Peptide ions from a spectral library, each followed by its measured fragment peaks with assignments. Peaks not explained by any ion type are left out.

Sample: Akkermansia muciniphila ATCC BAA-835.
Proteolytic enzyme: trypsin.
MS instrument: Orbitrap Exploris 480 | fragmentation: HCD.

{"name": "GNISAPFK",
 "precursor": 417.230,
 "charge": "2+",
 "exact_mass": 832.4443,
 "productMz": [120.081,129.102,130.086,144.078,147.113,155.045,169.097,172.072,217.134,245.128,256.130,268.130,285.155,294.181,355.162,373.224,391.234,445.244,462.271,549.303,662.386],
 "y": [13,18,7,5,19,19,4,55,10,11,5,4,5,13,11,5,90,5,56,100,32],
 "assignment": ["imm(F)","y1-H2O","y1-NH3","a2","y1","b2-NH3","internal AP","b2","internal PF-CO","internal PF","internal SAP","b3-NH3","b3","y2","b4-NH3","y3-H2O","y3","y4-NH3","y4","y5","y6"]}
Reliability: 99%

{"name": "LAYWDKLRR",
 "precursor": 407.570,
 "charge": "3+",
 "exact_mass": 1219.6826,
 "productMz": [112.087,136.076,157.134,159.092,175.119,185.129,286.703,344.217,346.195,401.897,428.746,437.257,444.303,509.781,510.276,518.788,545.299,545.795,554.306,572.400,670.400,687.428,856.486],
 "y": [3,20,26,9,17,13,27,7,4,3,8,31,2,3,10,94,3,10,100,4,7,4,4],
 "assignment": ["imm(R-NH3)","imm(Y)","a2","imm(W)","y1","b2","y4(2+)","y5(2+)","y7(3+)","prec-NH3(3+)","y6-NH3(2+)","y6(2+)","y3","y7-H2O(2+)","y7-NH3(2+)","y7(2+)","y8-H2O(2+)","y8-NH3(2+)","y8(2+)","y4","y5-NH3","y5","y6-NH3"]}
Reliability: 99%

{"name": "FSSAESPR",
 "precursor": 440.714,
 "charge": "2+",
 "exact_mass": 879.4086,
 "productMz": [120.081,175.119,207.113,235.109,359.203,488.251,559.283,646.317,733.346],
 "y": [100,49,30,16,18,26,22,74,67],
 "assignment": ["imm(F)","y1","a2","b2","y3","y4","y5","y6","y7"]}
Reliability: 99%